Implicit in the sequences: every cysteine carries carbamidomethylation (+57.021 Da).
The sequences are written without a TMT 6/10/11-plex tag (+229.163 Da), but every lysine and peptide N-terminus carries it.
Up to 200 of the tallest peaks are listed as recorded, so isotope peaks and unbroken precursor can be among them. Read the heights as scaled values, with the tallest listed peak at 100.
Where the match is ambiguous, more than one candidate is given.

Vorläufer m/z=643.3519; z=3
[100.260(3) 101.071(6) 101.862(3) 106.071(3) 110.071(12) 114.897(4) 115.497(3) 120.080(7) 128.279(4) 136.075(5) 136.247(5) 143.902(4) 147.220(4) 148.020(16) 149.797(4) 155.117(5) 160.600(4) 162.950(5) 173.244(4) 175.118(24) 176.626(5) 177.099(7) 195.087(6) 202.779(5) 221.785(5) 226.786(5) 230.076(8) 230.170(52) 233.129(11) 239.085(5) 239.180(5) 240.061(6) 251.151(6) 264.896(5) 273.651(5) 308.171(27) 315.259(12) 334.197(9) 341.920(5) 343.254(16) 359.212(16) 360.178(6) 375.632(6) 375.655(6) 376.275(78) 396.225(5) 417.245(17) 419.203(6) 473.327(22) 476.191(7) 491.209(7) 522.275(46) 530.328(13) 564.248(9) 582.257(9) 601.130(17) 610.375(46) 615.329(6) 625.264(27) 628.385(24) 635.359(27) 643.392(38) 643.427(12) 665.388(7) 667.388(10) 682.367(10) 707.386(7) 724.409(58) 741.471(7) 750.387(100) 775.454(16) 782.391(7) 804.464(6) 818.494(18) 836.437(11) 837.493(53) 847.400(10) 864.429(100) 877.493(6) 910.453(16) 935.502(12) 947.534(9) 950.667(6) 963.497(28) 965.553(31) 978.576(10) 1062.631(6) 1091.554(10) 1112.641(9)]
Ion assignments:
y1 +R 175.118
y3 +LE 417.245
y4 +I 530.328
y5 +H 667.388
y5++ 334.197
y6 +G 724.409
y7 +L 837.493
y8 +Q 965.553
b1 +E 359.212
b2 +Y 522.275
b3 +L 635.359
b4 +D 750.387
b5 +N 864.429
b6 +V 963.497
b7 +Q 1091.554
y6-NH3 707.386
y8-H2O 947.534
b5-NH3 847.400
a5 836.437
a6 935.502
int. GH 195.087
int. DN 230.076
int. HI 251.151
int. LGH 308.171
imm Q 101.071
imm H 110.071
imm Y 136.075
tag ion 230.170
Candidates, best first:
* EYLDNVQLGHILER	0.99
Modified residues: only the fixed ones | Elemental formula: C83[13C]4H139N22[15N]O26 | Precursor mass error: -1.4 ppm | Share of listed intensity explained: 53% | Bond coverage: 12 of 13 | Protein's organism: Mus musculus | Residues whose order the peaks leave open: L12-E13

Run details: Source organism: Mus musculus. The sample: strain: C57BL/6J; genotype: wild type. Peptides were generated by digestion with trypsin. Measurements were performed with Orbitrap Fusion Lumos as the instrument.